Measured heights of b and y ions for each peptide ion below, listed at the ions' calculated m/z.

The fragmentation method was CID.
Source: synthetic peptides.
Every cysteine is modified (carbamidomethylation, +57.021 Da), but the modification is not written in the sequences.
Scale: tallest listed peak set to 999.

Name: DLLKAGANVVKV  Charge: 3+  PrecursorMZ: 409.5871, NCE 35
229.118 130 <b2> / 279.684 20 <y5²⁺> / 342.202 20 <b3> / 343.713 10 <y7²⁺> / 345.250 80 <y3>
379.232 20 <y8²⁺> / 392.222 60 <b8²⁺> / 441.756 20 <b9²⁺> / 443.279 120 <y9²⁺> / 444.318 20 <y4>
491.290 50 <b10²⁺> / 499.821 999 <y10²⁺> / 555.338 20 <b11²⁺> / 783.436 10 <b8>

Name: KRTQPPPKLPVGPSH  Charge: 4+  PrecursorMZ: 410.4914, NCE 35
156.077 100 <y1> / 170.584 30 <y3²⁺> / 199.095 40 <y4²⁺> / 243.109 40 <y2> / 257.658 10 <b4²⁺>
297.156 659 <y6²⁺> / 306.185 90 <b5²⁺> / 311.859 20 <b8³⁺> / 340.162 150 <y3> / 343.534 420 <y10³⁺>
349.554 190 <b9³⁺> / 353.698 300 <y7²⁺> / 354.711 100 <b6²⁺> / 375.885 769 <y11³⁺> / 381.905 210 <b10³⁺>
386.251 20 <b3> / 397.183 629 <y4> / 403.238 50 <b7²⁺> / 414.928 20 <b11³⁺> / 433.935 70 <b12³⁺>
466.272 200 <y9²⁺> / 467.285 330 <b8²⁺> / 495.296 70 <b14³⁺> / 496.251 160 <y5> / 504.288 80 <y14³⁺>
514.798 999 <y10²⁺> / 523.827 350 <b9²⁺> / 563.324 130 <y11²⁺> / 593.304 280 <y6> / 611.362 20 <b5>
621.888 20 <b11²⁺> / 650.398 10 <b12²⁺> / 706.388 30 <y7>

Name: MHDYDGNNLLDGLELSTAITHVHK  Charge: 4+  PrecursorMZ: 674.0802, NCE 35
474.169 60 <b8²⁺> / 507.607 50 <y14³⁺> / 530.711 150 <b9²⁺> / 545.302 40 <y15³⁺> / 553.819 20 <y10²⁺>
582.996 20 <y16³⁺> / 587.253 80 <b10²⁺> / 618.341 50 <y11²⁺> / 621.347 30 <y5> / 644.767 40 <b11²⁺>
703.394 140 <y13²⁺> / 760.907 549 <y14²⁺> / 809.071 30 <y22³⁺> / 817.449 999 <y15²⁺> / 833.288 20 <b7>
873.991 80 <y16²⁺> / 931.013 20 <y17²⁺> / 947.331 80 <b8> / 1060.415 30 <b9>

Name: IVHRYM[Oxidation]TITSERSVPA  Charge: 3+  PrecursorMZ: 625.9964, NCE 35
187.108 50 <y2> / 408.713 20 <b6²⁺> / 459.237 40 <b7²⁺> / 506.320 50 <b4> / 515.779 60 <b8²⁺>
529.309 10 <y5> / 530.785 10 <y10²⁺> / 566.303 70 <b9²⁺> / 604.303 50 <y11²⁺> / 609.819 40 <b10²⁺>
658.352 30 <y6> / 745.384 60 <y7> / 763.885 50 <y13²⁺> / 795.906 30 <b13²⁺> / 832.415 370 <y14²⁺>
845.441 999 <b14²⁺> / 846.432 500 <y8> / 881.949 30 <y15²⁺>

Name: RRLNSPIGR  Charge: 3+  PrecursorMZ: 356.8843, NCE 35
116.574 10 <y2²⁺> / 157.108 90 <b2²⁺> / 173.116 50 <y3²⁺> / 175.119 200 <y1> / 213.650 30 <b3²⁺>
221.642 270 <y4²⁺> / 232.140 200 <y2> / 265.158 50 <y5²⁺> / 270.672 759 <b4²⁺> / 313.210 50 <b2>
314.188 360 <b5²⁺> / 322.180 100 <y6²⁺> / 345.224 999 <y3> / 362.714 40 <b6²⁺> / 378.722 10 <y7²⁺>
419.256 240 <b7²⁺> / 426.294 70 <b3> / 442.277 759 <y4> / 447.767 370 <b8²⁺> / 456.772 250 <y8²⁺>
529.309 340 <y5> / 540.336 20 <b4> / 643.352 30 <y6> / 756.436 30 <y7>

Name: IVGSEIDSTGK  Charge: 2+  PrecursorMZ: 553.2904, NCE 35
213.160 210 <b2> / 270.181 20 <b3> / 357.213 20 <b4> / 392.214 30 <y4> / 447.214 20 <y9²⁺>
486.256 40 <b5> / 496.748 70 <y10²⁺> / 507.241 70 <y5> / 599.340 30 <b6> / 620.325 110 <y6>
714.367 30 <b7> / 749.368 80 <y7> / 836.400 50 <y8> / 893.421 999 <y9> / 992.490 70 <y10>

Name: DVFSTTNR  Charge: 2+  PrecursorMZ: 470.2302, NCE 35
215.103 330 <b2> / 289.162 40 <y2> / 362.171 170 <b3> / 363.182 440 <y6²⁺> / 390.210 120 <y3>
449.203 80 <b4> / 491.257 140 <y4> / 550.251 20 <b5> / 578.289 390 <y5> / 651.298 20 <b6>
725.358 999 <y6>

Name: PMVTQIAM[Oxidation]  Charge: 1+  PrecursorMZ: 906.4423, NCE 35
328.169 80 <b3> / 350.174 30 <y3> / 429.217 80 <b4> / 478.233 60 <y4> / 557.275 380 <b5>
579.281 90 <y5> / 670.359 849 <b6> / 678.349 60 <y6> / 741.396 999 <b7> / 809.390 10 <y7>

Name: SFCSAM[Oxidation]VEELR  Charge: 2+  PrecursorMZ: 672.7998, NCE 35
235.108 30 <b2> / 288.203 70 <y2> / 395.138 70 <b3> / 417.246 130 <y3> / 482.170 20 <b4>
546.288 230 <y4> / 553.208 40 <b5> / 555.750 999 <y9²⁺> / 629.284 30 <y10²⁺> / 645.357 140 <y5>
700.243 30 <b6> / 792.392 200 <y6> / 799.311 90 <b7> / 863.429 140 <y7> / 928.354 90 <b8>
950.461 330 <y8> / 1057.396 50 <b9> / 1110.492 150 <y9> / 1170.481 50 <b10>

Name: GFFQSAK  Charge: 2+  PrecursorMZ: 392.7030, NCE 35
147.113 20 <y1> / 205.097 290 <b2> / 218.150 20 <y2> / 290.658 90 <y5²⁺> / 305.182 80 <y3>
352.166 60 <b3> / 364.192 20 <y6²⁺> / 433.241 140 <y4> / 480.224 20 <b4> / 567.256 10 <b5>
580.309 999 <y5> / 638.293 30 <b6>

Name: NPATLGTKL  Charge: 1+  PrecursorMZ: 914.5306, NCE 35
260.197 20 <y2> / 283.140 20 <b3> / 361.245 50 <y3> / 384.188 110 <b4> / 418.266 200 <y4>
497.272 200 <b5> / 531.350 340 <y5> / 554.293 500 <b6> / 632.398 999 <y6> / 655.341 689 <b7>
703.435 500 <y7> / 783.436 639 <b8> / 800.488 639 <y8>